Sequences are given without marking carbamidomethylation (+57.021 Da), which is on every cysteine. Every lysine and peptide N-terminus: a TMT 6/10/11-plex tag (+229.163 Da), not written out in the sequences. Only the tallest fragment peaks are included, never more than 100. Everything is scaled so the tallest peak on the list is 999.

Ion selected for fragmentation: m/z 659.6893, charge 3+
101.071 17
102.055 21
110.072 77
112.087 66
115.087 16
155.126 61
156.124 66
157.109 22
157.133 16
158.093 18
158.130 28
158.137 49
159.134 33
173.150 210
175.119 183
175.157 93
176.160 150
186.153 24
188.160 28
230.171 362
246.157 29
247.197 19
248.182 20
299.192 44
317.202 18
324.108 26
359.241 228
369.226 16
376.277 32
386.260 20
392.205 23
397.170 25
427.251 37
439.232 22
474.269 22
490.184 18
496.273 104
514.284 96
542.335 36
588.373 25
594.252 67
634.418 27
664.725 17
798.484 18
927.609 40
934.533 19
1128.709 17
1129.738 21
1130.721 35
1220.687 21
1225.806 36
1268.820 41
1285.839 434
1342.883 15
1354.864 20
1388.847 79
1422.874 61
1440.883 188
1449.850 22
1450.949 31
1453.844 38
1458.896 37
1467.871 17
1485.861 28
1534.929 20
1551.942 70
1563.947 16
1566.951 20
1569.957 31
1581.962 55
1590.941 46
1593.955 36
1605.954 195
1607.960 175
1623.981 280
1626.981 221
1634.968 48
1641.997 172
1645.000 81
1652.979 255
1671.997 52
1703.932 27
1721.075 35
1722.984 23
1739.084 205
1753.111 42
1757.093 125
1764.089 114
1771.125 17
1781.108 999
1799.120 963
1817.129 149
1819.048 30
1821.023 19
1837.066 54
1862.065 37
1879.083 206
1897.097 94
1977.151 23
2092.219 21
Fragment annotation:
175.12: y1 +R
246.16: y2 +A
359.24: y3 +I
474.27: y4 +D
1285.84: y7 +PKK
397.17: b1 +S[Phospho]
157.11: y1-18
158.09: y1-17
1268.82: y7-17
634.42: y7-18^2
1354.86: y8-98
427.25: b2-98
594.25: b3-98
101.07: imm. Q
112.09: imm. R-17
230.17: tag ion
Proposed peptides: {"S[Phospho]QS[Phospho]PKKDIAR": "very likely, 90%"}
Mods: phosphorylation on S1 and phosphorylation on S3; Mass error: -0.3 ppm; Explained intensity: 18%; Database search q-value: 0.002; From protein: Protein SCAF11 (SCAF11, Q99590)

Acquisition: This sample is of Homo sapiens origin. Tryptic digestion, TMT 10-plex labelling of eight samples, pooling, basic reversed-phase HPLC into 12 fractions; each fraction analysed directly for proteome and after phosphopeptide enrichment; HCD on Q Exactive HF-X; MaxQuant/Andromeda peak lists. Conditions of this sample: strain: iPSC line with NKX2-1 GFP and SFTPC tdTomato reporters; material: iPSC-derived alveolar epithelial type 2 cells; genotype: doxycycline-inducible KRAS G12D in AAVS1; extract: phosphopeptide enrichment; tmt mix: doxycycline vs vehicle. The sample was digested using trypsin. Measured on Q Exactive HF-X. The peak lists were processed by MaxQuant, which moves fragments of known charge to their 1+ m/z.